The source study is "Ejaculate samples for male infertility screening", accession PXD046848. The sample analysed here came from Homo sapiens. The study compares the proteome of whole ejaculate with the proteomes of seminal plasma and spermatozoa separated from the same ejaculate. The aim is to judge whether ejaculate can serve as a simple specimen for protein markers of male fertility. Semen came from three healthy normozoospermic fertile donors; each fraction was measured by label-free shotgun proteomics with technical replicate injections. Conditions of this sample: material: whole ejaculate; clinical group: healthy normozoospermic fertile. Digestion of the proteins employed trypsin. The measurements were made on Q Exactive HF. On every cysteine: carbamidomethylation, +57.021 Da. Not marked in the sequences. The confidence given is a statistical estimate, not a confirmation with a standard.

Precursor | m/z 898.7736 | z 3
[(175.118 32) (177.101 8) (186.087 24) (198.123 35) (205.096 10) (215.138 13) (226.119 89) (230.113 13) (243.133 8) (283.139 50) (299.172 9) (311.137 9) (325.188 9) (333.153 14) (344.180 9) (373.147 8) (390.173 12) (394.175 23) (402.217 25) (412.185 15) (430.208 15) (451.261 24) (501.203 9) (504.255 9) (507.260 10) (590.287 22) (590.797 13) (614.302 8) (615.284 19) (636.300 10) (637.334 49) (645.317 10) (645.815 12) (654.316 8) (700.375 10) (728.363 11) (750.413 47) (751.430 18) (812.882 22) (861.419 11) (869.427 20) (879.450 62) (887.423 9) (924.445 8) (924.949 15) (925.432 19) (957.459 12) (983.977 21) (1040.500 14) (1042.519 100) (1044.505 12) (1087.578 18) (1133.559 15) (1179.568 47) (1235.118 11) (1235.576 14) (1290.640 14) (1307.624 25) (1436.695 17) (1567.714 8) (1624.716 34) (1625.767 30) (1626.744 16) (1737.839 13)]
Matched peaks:
* 175.118 = y1
* 177.101 = internal GF-28
* 186.087 = internal QG
* 198.123 = a2
* 205.096 = internal GF
* 215.138 = internal LT
* 226.119 = b2
* 230.113 = internal TQ
* 243.133 = internal EL
* 283.139 = b3
* 299.172 = internal GQL
* 333.153 = internal QGF
* 390.173 = internal QGFG
* 430.208 = b4
* 451.261 = y3
* 590.287 = y9^2
* 615.284 = b6
* 637.334 = y5
* 645.317 = y10-18^2
* 645.815 = y10-17^2
* 654.316 = y10^2
* 700.375 = a7
* 728.363 = b7
* 750.413 = y6
* 812.882 = y13^2
* 869.427 = y14^2
* 879.450 = y7
* 924.445 = y15-18^2
* 924.949 = y15-17^2
* 983.977 = y16^2
* 1040.500 = y17^2
* 1042.519 = y8
* 1179.568 = y9
* 1235.118 = y21^2
* 1307.624 = y10
* 1436.695 = y11
* 1567.714 = y12
* 1624.716 = y13
* 1737.839 = y14
Likeliest peptide: PQGFGQLTQLGMEQHYELGEYIR
Confidence in the match: 99%
Modifications: none
Elemental formula: C120H180N32O37S
Bond coverage: 17 of 22
From protein: Prostatic acid phosphatase (ACP3, P15309)
Protein positions: 64-86
Measured neutral mass: 2693.299 Da
Specificity: one end was not made by the enzyme
Residues the ladder does not order: P1-Q2, G5-Q6, T8-Q9, G19-E20, Y21-I22